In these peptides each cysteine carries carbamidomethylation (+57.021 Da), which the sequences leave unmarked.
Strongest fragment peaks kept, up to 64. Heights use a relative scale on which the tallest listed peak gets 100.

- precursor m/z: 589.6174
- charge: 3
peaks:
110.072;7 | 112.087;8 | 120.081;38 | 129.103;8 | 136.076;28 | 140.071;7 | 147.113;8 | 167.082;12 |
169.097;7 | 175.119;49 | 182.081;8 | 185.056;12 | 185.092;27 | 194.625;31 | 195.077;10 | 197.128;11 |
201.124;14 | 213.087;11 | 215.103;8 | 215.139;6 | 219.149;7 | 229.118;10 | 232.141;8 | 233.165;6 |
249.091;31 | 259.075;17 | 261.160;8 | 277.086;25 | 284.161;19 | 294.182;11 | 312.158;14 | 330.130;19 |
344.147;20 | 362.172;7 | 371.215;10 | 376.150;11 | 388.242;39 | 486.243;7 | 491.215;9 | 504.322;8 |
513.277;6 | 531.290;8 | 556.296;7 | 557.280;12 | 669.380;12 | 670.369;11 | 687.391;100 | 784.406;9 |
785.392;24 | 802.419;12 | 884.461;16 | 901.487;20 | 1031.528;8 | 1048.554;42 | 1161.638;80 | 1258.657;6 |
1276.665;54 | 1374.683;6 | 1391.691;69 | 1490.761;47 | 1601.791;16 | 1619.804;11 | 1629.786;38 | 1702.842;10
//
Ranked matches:
1) M[+15.9949]EVDDLFVDLADGRR (confidence 99%)
Modified residues: oxidation on M1; Elemental formula: C74H119N21O27S; Mass error: -0.1 ppm; Explained intensity: 78%; Observed mass: 1765.830 Da; Order taken from the database: L10-D12, G13-R14
Fragment ions:
mz,ion
175.119,y1 +R
388.242,y3 +GR
194.625,y3^2+
687.391,y6 +LAD
802.419,y7 +D
901.487,y8 +V
1048.554,y9 +F
1161.638,y10 +L
1276.665,y11 +D
1391.691,y12 +D
1490.761,y13 +V
1619.804,y14 +E
277.086,b2 +M[+15.9949]E
376.150,b3 +V
371.215,y3-NH3
486.243,y4-NH3
556.296,y5-H2O
557.280,y5-NH3
669.380,y6-H2O
670.369,y6-NH3
784.406,y7-H2O
785.392,y7-NH3
884.461,y8-NH3
1031.528,y9-NH3
1258.657,y11-H2O
1601.791,y14-H2O
213.087,b2-CH4SO
259.075,b2-H2O
312.158,b3-CH4SO
249.091,a2
201.124,int(EV-CO)
215.103,int(VD)
229.118,int(EV)
233.165,int(LF-CO)
261.160,int(LF)
330.130,int(VDD)
344.147,int(EVD)
362.172,int(FVD)
491.215,int(DDLF)
112.087,imm. R-NH3
120.081,imm. F

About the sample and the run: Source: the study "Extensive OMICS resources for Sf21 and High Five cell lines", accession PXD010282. The study's record names Spodoptera frugiperda and Trichoplusia ni. The sample: strain: Sf21; material: cells; extract: tryptic peptides, high pH reversed-phase prefractionated; method: MaxQuant Andromeda peak list, HCD FTMS. Proteins were proteolysed with trypsin. Multiply charged fragments may be listed at their singly charged m/z, since the data were charge-deconvoluted.